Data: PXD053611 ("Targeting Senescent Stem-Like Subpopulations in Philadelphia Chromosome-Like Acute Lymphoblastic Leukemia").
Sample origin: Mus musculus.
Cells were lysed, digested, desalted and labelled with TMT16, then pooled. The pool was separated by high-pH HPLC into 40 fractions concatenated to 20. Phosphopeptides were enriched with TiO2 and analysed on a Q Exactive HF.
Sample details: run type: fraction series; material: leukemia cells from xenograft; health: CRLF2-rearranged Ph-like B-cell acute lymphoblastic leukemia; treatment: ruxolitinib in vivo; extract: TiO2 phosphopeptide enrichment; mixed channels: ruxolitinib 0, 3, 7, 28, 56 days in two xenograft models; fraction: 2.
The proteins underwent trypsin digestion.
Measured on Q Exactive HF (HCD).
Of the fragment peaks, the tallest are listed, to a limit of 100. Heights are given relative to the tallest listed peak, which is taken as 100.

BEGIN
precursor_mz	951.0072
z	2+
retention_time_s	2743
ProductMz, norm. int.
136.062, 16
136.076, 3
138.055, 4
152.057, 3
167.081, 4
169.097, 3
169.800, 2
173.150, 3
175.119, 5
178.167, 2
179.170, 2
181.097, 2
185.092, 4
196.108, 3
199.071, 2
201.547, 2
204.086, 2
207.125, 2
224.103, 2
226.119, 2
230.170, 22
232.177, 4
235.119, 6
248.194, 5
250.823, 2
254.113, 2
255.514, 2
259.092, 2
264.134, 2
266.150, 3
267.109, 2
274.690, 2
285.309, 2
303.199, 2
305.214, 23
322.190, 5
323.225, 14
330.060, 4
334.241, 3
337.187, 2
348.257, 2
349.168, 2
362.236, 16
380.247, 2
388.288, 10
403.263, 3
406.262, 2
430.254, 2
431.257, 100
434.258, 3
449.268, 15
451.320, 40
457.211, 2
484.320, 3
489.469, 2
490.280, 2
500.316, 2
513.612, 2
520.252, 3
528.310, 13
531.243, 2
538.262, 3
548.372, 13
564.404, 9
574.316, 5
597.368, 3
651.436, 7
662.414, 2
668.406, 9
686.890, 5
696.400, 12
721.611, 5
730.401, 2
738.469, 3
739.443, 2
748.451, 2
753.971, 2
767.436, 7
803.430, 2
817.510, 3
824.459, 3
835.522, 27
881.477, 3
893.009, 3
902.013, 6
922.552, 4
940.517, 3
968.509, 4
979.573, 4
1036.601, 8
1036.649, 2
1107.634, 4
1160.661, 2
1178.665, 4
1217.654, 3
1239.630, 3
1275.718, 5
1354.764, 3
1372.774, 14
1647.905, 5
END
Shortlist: {"(tmtpro)-GS(ph)PPAAGGSPSSLK(tmtpro)": 0.99}
Modified residues: a TMTpro tag on the N-terminus, phosphorylation on S2 and a TMTpro tag on K14
Elemental formula: C67[13C]14H136N17[15N]4O28P
Theoretical neutral mass: 1899.9952 Da
Mass error: +2.4 ppm
Intensity explained: 57%
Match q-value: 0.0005
Source protein: Krueppel-like factor 3 (Klf3, Q60980)
Position in protein: 70-83
Protein's organism: Mus musculus
Residues the ladder does not order: none
Peak annotations: 167.08 is int SP-H2O, 169.10 is int PA, 185.09 is int SP, 266.15 is int PPA, 305.21 is whole tag, 334.24 is a1+, 337.19 is int PPAA, 362.24 is b1+, 431.26 is b2-H3PO4+, 451.32 is y1+, 528.31 is b3-H3PO4+, 564.40 is y2+, 651.44 is y3+, 686.89 is y12++, 696.40 is b5-H3PO4+, 738.47 is y4+, 767.44 is b6-H3PO4+, 817.51 is y5-H2O+, 824.46 is b7-H3PO4+, 835.52 is y5+, 881.48 is b8-H3PO4+, 902.01 is parent-H3PO4++, 922.55 is y6+, 968.51 is b9-H3PO4+, 979.57 is y7+, 1036.60 is y8+, 1107.63 is y9+, 1160.66 is y10-H2O+, 1178.67 is y10+, 1239.63 is b12-H3PO4+, 1275.72 is y11+, 1354.76 is y12-H2O+, 1372.77 is y12+